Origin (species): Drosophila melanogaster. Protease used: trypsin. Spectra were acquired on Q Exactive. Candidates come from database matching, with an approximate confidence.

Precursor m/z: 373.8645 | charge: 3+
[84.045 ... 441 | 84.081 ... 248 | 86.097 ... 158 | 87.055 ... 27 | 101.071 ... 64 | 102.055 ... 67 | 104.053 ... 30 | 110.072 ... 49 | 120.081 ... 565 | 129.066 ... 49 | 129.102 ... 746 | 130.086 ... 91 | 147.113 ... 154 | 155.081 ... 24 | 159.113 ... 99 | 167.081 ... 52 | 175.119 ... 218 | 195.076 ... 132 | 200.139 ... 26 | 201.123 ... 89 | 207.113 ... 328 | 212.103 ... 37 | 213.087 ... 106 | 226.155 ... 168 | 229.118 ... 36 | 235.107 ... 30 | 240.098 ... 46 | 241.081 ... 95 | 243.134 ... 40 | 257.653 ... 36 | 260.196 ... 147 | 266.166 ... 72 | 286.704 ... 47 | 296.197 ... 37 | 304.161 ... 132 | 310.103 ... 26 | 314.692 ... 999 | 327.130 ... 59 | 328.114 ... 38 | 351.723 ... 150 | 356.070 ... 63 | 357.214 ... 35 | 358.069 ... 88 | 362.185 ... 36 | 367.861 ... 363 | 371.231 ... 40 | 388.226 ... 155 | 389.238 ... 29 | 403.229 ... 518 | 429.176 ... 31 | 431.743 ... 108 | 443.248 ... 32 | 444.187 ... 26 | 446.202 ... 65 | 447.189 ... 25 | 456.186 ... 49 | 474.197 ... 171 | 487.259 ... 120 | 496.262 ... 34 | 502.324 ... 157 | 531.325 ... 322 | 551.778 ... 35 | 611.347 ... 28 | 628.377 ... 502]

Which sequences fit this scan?
QESFPKVER
Certainty: near certain

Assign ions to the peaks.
{"imm E-H2O": 84.045, "imm K-NH3": 84.081, "a1": 101.071, "imm E": 102.055, "imm F": 120.081, "y1": 175.119, "internal VE-CO": 201.123, "internal SF-CO": 207.113, "internal PK": 226.155, "internal VE": 229.118, "internal SF": 235.107, "b2-H2O": 240.098, "b2-NH3": 241.081, "y4-NH3++": 257.653, "y4++": 266.166, "y2": 304.161, "y5++": 314.692, "b3-H2O": 327.130, "b3-NH3": 328.114, "internal KVE": 357.214, "prec-H2O+++": 367.861, "y6++": 388.226, "y3": 403.229, "y7++": 431.743, "b4-H2O": 474.197, "y8-H2O++": 487.259, "y8++": 496.262, "y4": 531.325, "y5-NH3": 611.347, "y5": 628.377}